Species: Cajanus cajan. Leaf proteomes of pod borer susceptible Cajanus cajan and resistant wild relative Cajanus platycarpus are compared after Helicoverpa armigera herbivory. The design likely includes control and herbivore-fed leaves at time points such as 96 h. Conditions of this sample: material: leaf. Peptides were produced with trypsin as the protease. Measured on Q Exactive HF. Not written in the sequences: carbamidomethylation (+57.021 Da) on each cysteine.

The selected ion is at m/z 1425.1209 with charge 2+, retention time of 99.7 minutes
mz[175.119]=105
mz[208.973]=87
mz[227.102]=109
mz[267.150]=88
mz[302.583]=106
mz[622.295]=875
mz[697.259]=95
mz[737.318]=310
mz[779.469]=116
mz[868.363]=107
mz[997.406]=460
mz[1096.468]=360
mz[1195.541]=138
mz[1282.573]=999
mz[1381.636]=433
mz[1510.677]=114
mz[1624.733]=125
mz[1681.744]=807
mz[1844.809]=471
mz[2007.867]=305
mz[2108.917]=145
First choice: FFYGPETYYGNEVSVVEMDGQFDR (prob. 99%)
Modified residues: none
Chemical formula: C130H177N29O42S
Calculated monoisotopic mass: 2848.2327 Da
Matched intensity: 94%
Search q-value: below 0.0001
Observed mass: 2848.227 Da
Peak identities: 175.12: y1 | 227.10: PE internal | 267.15: a2 | 622.30: y5 | 737.32: y6 | 868.36: y7 | 997.41: y8 | 1096.47: y9 | 1195.54: y10 | 1282.57: y11 | 1381.64: y12 | 1510.68: y13 | 1624.73: y14 | 1681.74: y15 | 1844.81: y16 | 2007.87: y17 | 2108.92: y18